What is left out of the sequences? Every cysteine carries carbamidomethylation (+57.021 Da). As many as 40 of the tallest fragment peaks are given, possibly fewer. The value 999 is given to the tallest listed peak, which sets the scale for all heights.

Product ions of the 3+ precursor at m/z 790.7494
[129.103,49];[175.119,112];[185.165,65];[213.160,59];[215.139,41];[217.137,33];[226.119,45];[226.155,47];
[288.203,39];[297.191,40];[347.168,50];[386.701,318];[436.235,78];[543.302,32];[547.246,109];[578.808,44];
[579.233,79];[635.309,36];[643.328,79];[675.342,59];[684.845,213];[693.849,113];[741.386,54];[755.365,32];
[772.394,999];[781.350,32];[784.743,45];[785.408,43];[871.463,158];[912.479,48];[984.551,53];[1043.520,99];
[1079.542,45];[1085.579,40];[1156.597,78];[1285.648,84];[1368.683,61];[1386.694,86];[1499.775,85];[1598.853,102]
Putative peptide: VLEGLREDMLETLVPKAEGDR 99%
Modified residues: none; Elemental formula: C101H172N28O35S; Intensity explained: 90%; Bonds covered: 12 of 20; Protein match: G-patch domain and KOW motifs-containing protein (GPKOW, Q92917); Organism: Homo sapiens; Precursor neutral mass: 2369.226 Da
Peak assignments:
772.394,y7
386.701,y7^2
684.845,b12-H2O^2
871.463,y8
693.849,b12^2
175.119,y1
547.246,y5
1598.853,b14
1043.520,b9
1386.694,b12
1499.775,b13
1285.648,b11
643.328,b11^2
436.235,y8^2
1156.597,b10
185.165,a2
1368.683,b12-H2O
213.160,b2
675.342,y6
741.386,b13-H2O^2
984.551,y9
347.168,y3
912.479,b8
226.155,PK internal
1079.542,y19^2
784.743,precursor-H2O^3
578.808,b10^2
215.139,TL internal
297.191,PKA internal
543.302,y10^2
755.365,y7-NH3

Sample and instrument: Species sampled: Homo sapiens. Enzyme: trypsin. MS/MS fragmentation: HCD.